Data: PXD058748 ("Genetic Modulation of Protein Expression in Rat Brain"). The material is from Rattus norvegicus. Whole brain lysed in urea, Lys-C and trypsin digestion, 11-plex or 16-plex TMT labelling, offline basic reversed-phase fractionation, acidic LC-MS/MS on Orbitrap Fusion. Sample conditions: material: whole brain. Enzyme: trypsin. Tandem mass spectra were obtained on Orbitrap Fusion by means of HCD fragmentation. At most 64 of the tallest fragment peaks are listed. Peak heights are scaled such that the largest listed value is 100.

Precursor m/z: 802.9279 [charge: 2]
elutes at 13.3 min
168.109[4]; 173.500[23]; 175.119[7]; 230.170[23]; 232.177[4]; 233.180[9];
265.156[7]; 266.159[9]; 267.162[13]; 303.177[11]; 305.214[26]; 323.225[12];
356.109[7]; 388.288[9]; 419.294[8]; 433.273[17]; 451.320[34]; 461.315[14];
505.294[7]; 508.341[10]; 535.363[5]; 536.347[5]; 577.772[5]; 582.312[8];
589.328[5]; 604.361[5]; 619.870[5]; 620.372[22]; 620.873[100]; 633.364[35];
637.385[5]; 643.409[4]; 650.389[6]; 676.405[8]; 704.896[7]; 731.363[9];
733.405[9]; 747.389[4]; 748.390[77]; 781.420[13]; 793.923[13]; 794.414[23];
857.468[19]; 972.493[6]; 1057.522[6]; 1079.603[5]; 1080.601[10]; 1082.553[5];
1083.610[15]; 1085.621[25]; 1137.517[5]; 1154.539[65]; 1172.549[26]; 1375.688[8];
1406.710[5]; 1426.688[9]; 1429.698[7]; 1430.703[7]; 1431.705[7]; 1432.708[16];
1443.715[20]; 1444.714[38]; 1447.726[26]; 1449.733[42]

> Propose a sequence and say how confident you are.
(tmtpro)-RGDDSFGDK(tmtpro)
Confidence in the match: 85%
Other contenders: another sequence or form (15%)

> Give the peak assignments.
m/z 748.390: b4+
m/z 1154.539: b8+
m/z 633.364: b3+
m/z 451.320: y1+
m/z 305.214: cleaved tag
m/z 794.414: parent-NH3++
m/z 857.468: y5+
m/z 461.315: b1+
m/z 793.923: parent-H2O++
m/z 731.363: b4-NH3+
m/z 972.493: y6+
m/z 1137.517: b8-NH3+
m/z 577.772: b8++